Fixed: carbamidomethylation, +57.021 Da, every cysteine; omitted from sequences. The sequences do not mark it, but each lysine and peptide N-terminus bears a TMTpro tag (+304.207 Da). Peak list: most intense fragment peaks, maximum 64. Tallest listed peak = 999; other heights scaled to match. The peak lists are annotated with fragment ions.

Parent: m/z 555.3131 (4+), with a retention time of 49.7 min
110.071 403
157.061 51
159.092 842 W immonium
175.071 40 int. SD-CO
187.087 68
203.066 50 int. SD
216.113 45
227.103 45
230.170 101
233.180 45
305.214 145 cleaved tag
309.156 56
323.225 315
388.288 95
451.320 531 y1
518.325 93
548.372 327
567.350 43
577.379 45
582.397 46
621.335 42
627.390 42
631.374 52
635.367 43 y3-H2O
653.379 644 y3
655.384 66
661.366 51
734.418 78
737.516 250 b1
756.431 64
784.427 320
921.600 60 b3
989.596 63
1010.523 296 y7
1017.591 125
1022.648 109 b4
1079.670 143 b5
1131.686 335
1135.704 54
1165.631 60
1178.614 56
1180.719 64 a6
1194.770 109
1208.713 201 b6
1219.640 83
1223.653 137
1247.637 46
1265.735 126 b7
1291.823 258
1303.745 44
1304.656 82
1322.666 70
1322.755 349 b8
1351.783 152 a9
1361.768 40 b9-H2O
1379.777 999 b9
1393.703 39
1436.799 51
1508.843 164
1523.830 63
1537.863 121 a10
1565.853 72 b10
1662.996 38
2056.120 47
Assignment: KPSTGEGGGWSDK - 99%
Mods: only the fixed ones
Theoretical neutral mass: 2217.2211 Da
Cleavages seen: 10 of 12
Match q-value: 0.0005
Observed mass: 2217.223 Da
Order not fixed by the main ion series: P2-S3, S11-D12

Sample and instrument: This one is from Rattus norvegicus. Protein digestion was performed with trypsin. Spectra were acquired on Q Exactive HF.